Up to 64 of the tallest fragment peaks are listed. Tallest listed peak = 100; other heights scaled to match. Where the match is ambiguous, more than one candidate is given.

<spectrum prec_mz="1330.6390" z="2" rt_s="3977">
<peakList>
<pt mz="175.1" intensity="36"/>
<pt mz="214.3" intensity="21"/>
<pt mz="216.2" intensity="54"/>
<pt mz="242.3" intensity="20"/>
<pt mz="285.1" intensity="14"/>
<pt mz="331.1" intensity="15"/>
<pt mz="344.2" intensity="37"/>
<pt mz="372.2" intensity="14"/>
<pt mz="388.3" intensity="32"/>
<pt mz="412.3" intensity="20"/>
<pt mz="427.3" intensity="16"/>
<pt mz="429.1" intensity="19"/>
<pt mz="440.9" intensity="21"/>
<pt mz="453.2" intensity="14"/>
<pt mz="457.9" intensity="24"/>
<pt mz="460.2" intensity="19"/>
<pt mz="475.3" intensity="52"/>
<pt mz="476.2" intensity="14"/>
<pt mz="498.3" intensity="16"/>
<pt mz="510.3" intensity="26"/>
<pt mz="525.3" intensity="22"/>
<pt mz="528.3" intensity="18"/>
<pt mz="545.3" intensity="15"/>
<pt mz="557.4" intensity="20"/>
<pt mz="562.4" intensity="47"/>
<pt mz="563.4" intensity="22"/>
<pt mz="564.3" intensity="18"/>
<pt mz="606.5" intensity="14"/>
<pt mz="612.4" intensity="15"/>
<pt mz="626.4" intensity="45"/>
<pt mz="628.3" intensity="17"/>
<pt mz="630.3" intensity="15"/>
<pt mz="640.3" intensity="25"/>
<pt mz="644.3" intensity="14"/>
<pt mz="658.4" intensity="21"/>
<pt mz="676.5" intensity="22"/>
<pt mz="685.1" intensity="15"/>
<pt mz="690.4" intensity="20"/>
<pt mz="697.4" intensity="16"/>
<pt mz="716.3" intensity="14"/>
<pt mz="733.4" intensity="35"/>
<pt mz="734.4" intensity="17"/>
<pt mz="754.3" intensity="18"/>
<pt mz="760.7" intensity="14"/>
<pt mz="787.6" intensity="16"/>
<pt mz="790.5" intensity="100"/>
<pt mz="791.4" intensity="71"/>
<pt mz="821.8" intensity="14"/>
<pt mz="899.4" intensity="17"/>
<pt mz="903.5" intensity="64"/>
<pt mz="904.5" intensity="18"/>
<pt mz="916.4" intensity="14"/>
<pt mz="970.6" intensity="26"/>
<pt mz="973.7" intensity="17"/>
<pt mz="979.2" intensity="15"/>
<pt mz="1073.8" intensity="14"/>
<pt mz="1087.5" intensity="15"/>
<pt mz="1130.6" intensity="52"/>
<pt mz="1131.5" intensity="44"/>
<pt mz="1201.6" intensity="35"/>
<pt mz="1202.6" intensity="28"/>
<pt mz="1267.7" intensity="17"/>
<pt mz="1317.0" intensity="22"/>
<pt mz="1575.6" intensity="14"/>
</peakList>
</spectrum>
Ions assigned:
y1 +R 175.1
y3 +GV 331.1
y4 +G 388.3
y5 +S 475.3
y6 +S 562.4
y7 +N 676.5
y8 +G 733.4
y9 +G 790.5
y10 +L 903.5
y12 +GL 1073.8
y13 +G 1130.6
y14 +A 1201.6
b2 +SQ 216.2
b3 +Q 344.2
b6 +SGG 545.3
b7 +L 658.4
b11 916.4
b6-NH3 528.3
b7-H2O 640.3
b8-H2O 697.4
b9-H2O 754.3
b11-NH3 899.4
a5 460.2
a7 630.3
y24²⁺ or b12 973.7
y5 iso1 476.2
y6 iso1 563.4
y8 iso1 734.4
y10 iso1 904.5
y13 iso1 1131.5
y14 iso1 1202.6
Possible peptides:
1. SQQSGGLGGSGGLGGGSN[+0.9840]AGGLLGGNSSGGVR 0.90
Molecular formula: C104H174N38O44
Calculated mass: 2659.2546 Da
Mass error: +3.3 ppm
Cleavages seen: 17 of 31
Species: Salmonella phage
Order taken from the database: S1-Q2, S4-G6, G8-G11, G12-N18, G21-L22, G30-V31

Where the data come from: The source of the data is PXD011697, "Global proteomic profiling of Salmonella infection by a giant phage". The sample was prepared from Salmonella phage SPN3US. The proteins were cleaved with trypsin. Spectrometer: Orbitrap Fusion Lumos. Fragment masses are of low resolution, good to about 0.5 m/z.